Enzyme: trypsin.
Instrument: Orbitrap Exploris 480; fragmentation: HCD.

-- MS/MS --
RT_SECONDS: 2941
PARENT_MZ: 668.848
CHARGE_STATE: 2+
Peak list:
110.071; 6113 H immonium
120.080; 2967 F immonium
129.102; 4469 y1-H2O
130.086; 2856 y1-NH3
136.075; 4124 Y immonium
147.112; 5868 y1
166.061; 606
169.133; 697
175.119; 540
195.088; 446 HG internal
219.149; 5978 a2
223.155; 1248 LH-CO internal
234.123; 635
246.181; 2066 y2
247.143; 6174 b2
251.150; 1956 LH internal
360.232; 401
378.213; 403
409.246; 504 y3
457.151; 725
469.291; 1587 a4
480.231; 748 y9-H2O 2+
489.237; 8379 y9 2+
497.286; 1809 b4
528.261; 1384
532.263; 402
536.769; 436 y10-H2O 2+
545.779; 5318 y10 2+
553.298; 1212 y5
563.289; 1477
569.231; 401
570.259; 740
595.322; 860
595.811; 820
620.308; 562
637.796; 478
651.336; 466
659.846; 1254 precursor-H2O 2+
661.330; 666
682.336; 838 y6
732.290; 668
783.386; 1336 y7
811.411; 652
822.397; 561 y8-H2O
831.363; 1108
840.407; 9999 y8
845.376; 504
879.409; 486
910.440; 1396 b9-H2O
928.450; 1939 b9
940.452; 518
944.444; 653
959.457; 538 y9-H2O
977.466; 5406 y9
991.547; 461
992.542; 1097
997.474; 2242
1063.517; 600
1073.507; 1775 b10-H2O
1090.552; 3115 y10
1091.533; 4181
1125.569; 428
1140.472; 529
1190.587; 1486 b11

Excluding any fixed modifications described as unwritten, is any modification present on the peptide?
No reportable modification.

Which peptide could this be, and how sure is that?
  FVLHGTEGSYVK: 99%

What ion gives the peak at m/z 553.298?
m/z 553.298, ion y5, the last 5 residues (GSYVK), charge 1+.

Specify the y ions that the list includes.
y1, y2, y3, y5, y6, y7, y8, y9 and y10.

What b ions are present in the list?
b2, b4, b9 and b11.